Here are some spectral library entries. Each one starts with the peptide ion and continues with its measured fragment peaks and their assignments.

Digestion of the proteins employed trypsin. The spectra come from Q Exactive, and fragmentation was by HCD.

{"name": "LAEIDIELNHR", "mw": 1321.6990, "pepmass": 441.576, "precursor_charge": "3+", "peaks": {"97.480": 215,"101.072": 119,"102.056": [393, "imm. E"],"104.054": 109,"110.072": [243, "imm. H"],"118.087": 293,"120.082": 549,"129.067": 88,"129.103": 658,"130.066": 213,"130.087": 218,"131.119": 108,"132.103": 99,"136.076": 421,"143.119": 148,"144.066": 85,"145.061": 71,"147.113": 393,"150.059": 157,"152.071": 99,"155.082": 87,"157.098": 87,"157.134": [1000, "a2"],"159.077": 90,"159.092": 192,"166.087": 187,"169.134": 237,"170.061": 76,"171.114": 102,"173.093": 239,"173.129": 260,"175.120": [308, "y1"],"177.103": 153,"178.054": 370,"182.082": 117,"183.113": 141,"185.093": 180,"185.129": [614, "b2"],"187.088": 83,"187.109": 85,"187.145": 99,"197.129": 311,"199.182": 217,"201.088": 445,"201.124": 473,"205.098": 98,"213.088": 92,"215.103": 105,"215.140": 586,"219.135": 122,"225.124": 222,"227.177": 78,"229.120": 231,"229.156": 101,"232.109": 75,"235.109": 126,"242.151": 255,"243.135": 248,"244.108": 142,"248.162": 122,"255.150": 123,"260.105": 93,"263.140": 111,"272.177": 312,"312.179": [153, "y2"],"314.173": [99, "b3"],"325.674": [91, "y5-H2O 2+"],"329.718": 85,"340.151": [192, "internal EID-H2O"],"358.163": [220, "internal EID"],"375.690": 117,"391.221": [267, "y6 2+"],"426.223": [352, "y3"],"429.199": [149, "internal AEID"],"432.266": 76,"448.735": [286, "y7 2+"],"471.294": 72,"505.277": [470, "y8 2+"],"513.803": 488,"527.238": 135,"539.308": [489, "y4"],"542.285": [74, "b5"],"547.276": 76,"552.286": 91,"560.793": [429, "y9-H2O 2+"],"569.799": [389, "y9 2+"],"584.364": 75,"605.318": [532, "y10 2+"],"611.301": 251,"622.333": 73,"640.322": 236,"665.439": 94,"668.351": [823, "y5"],"751.357": 103,"781.433": [290, "y6"],"830.476": 323,"879.439": [85, "y7-NH3"],"896.462": [578, "y7"],"929.543": 75,"1009.547": [146, "y8"]}}
Conf.: 99%